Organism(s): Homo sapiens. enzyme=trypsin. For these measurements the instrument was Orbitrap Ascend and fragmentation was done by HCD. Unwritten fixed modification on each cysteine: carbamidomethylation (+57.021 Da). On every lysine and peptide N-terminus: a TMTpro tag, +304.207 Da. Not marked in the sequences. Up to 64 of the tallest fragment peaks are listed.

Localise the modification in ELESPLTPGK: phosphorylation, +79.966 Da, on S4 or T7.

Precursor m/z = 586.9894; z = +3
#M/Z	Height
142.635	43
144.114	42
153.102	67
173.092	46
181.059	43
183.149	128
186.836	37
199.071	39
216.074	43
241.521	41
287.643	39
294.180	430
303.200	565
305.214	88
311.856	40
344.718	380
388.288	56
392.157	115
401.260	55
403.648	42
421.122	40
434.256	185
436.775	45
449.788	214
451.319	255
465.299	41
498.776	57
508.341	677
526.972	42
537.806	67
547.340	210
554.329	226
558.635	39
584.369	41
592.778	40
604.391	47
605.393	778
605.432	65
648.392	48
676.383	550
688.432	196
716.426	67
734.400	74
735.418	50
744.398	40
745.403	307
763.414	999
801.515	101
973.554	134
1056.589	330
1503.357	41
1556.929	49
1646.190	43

Placement on T7 fits y_6++ at 498.776, b_4 at 763.414 and b_6 at 973.554; placement on S4 does not. It is on T7, making the peptide ELESPLT[+79.9663]PGK.

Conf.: very strong
Peaks accounted for: 763.414 (b_4); 605.393 (y_3); 508.341 (y_2); 303.200 (y_3++); 676.383 (b_3); 344.718 (y_4-H3PO4++); 1056.589 (b_7-H3PO4); 745.403 (b_4-H2O); 451.319 (y_1); 554.329 (prec-H3PO4+++); 449.788 (y_6-H3PO4++); 547.340 (b_2); 688.432 (y_4-H3PO4); 434.256 (b_1); 973.554 (b_6); 392.157 (int. PLT[+79.9663]); 801.515 (y_5-H3PO4); 305.214 (tag ion); 498.776 (y_6++); 401.260 (y_5-H3PO4++); 735.418 (a_4); 648.392 (a_3)